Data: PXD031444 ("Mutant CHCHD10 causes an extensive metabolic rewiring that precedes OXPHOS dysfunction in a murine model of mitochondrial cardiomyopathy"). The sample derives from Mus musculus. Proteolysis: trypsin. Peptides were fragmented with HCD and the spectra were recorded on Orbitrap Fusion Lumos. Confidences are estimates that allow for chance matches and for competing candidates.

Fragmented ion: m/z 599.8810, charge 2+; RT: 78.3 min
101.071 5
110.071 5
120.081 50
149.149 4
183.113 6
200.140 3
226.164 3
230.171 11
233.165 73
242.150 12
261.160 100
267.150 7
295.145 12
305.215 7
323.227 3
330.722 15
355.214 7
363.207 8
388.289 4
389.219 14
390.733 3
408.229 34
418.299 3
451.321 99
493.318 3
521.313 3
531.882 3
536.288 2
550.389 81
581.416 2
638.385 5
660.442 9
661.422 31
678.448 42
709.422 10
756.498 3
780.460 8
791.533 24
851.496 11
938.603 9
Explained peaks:
451.321 y1 +K(+304.21)
550.389 y2 +V
678.448 y3 +Q
791.533 y4 +L
938.603 y5 +F
261.160 b2 +LF
408.229 b3 +F
521.313 b4 +L
660.442 y3-H2O
661.422 y3-NH3
233.165 a2
493.318 a4
242.150 internal LQ
267.150 internal FF-CO
295.145 internal FF
389.219 internal FLQ
536.288 internal FFLQ
101.071 Q immonium
120.081 F immonium
305.215 whole tag
Candidate: LFFLQVK(+304.21)
Assignment confidence: firm
Competing matches: nothing close
Theoretical neutral mass: 1197.7446 Da; Precursor error: +2.4 ppm; Explained intensity: 84%; Backbone bonds with an ion: 5 of 6; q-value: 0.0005; Measured neutral mass: 1197.747 Da